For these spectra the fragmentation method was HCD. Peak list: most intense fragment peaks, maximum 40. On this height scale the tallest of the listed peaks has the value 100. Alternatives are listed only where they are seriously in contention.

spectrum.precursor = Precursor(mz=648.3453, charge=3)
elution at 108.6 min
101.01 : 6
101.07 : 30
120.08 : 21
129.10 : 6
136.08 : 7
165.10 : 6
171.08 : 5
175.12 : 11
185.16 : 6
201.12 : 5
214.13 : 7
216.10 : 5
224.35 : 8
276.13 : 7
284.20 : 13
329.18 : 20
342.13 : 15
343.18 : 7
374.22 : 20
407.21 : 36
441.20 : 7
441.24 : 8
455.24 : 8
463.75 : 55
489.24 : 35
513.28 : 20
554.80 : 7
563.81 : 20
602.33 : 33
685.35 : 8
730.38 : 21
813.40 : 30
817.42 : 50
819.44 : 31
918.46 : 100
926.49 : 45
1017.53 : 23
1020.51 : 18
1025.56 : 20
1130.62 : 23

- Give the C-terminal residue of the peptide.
  Arginine, written R.

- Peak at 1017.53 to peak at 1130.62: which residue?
  Measured gap 113.09 versus residue mass 113.08: a match to leucine or isoleucine (L/I).

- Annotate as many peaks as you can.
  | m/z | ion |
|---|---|
| 175.12 | y1 +R |
| 374.22 | y3 +AQ |
| 489.24 | y4 +D |
| 602.33 | y5 +I |
| 730.38 | y6 +Q |
| 817.42 | y7 +S |
| 918.46 | y8 +T |
| 1017.53 | y9 +V |
| 1130.62 | y10 +L |
| 214.13 | b2 +GR |
| 685.35 | b6 |
| 343.18 | b6^2+ |
| 813.40 | b7 +Q |
| 407.21 | b7^2+ |
| 926.49 | b8 +L |
| 463.75 | b8^2+ |
| 1025.56 | b9 +V |
| 513.28 | b9^2+ |
| 563.81 | b10^2+ +T |
| 455.24 | b8-NH3^2+ |
| 554.80 | b10-H2O^2+ |
| 201.12 | int(VT) |
| 216.10 | int(SQ) |
| 101.07 | Q immonium |

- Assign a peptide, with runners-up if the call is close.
  GRPM(ox)NIQLVTSQIDAQR
Certainty: secure, 99%

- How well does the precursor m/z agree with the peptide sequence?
  Calc. m/z 648.3424, error +4.4 ppm.

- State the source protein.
  THO complex subunit 4 (ALYREF, Q86V81), residues 173 to 189.